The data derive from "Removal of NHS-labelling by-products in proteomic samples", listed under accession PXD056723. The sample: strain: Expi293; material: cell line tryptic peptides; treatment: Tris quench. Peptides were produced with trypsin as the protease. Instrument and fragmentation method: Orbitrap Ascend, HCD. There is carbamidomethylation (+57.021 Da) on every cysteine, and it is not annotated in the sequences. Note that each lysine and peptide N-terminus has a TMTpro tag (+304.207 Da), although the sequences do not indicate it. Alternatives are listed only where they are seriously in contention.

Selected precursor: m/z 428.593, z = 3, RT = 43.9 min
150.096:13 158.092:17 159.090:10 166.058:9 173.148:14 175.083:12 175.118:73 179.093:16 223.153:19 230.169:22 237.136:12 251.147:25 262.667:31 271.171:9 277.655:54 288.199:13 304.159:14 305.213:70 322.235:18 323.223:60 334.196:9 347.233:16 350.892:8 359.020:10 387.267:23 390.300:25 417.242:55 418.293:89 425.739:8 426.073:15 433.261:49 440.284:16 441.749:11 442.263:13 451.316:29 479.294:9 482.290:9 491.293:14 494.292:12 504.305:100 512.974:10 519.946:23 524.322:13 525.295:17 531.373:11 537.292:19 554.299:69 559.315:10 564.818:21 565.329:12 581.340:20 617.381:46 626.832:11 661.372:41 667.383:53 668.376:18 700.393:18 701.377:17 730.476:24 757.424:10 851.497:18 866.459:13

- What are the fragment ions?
  y1+ 175.118, y2+ 304.159, y3+ 417.242, y4+ 554.299, y4++ 277.655, y5+ 667.383, y5++ 334.196, y7+ 851.497, b2+ 504.305, b3+ 617.381, b4+ 730.476, y1-NH3+ 158.092, b6-NH3++ 482.290, whole tag 305.213

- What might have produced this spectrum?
  QAILHLER (0.99)